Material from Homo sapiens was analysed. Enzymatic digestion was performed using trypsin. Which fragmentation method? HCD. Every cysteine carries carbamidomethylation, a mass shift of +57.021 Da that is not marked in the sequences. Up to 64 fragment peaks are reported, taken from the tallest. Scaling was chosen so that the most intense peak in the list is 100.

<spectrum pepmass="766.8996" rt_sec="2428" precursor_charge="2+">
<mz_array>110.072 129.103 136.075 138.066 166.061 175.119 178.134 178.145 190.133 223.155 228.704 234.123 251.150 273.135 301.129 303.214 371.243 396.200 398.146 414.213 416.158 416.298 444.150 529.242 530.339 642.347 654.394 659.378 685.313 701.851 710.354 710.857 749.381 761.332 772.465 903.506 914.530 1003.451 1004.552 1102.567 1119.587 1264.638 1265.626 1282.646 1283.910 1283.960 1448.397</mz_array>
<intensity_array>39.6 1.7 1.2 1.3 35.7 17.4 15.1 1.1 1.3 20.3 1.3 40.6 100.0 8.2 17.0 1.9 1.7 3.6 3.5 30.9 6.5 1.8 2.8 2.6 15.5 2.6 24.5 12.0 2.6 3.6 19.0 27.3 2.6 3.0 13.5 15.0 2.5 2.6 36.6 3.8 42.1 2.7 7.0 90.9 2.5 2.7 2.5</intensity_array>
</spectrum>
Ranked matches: {"IHYDTMIENLKR": "firm"}
Theoretical neutral mass: 1531.7817 Da | Intensity explained: 79% | Source protein: LIM/homeobox protein Lhx6 (LHX6, Q9UPM6) | Neutral mass: 1531.785 Da
What each peak is:
110.072	imm H
136.075	imm Y
175.119	y1
223.155	a2
251.150	b2
273.135	internal HY-CO
301.129	internal HY
303.214	y2
396.200	b3-H2O
414.213	b3
416.158	internal HYD
416.298	y3
529.242	b4
530.339	y4
659.378	y5
701.851	y11-NH3(2+)
710.354	y11(2+)
710.857	y11(2+) 13C
761.332	b6
772.465	y6
903.506	y7
1003.451	b8
1004.552	y8
1102.567	y9-NH3
1119.587	y9
1264.638	y10-H2O
1265.626	y10-NH3
1282.646	y10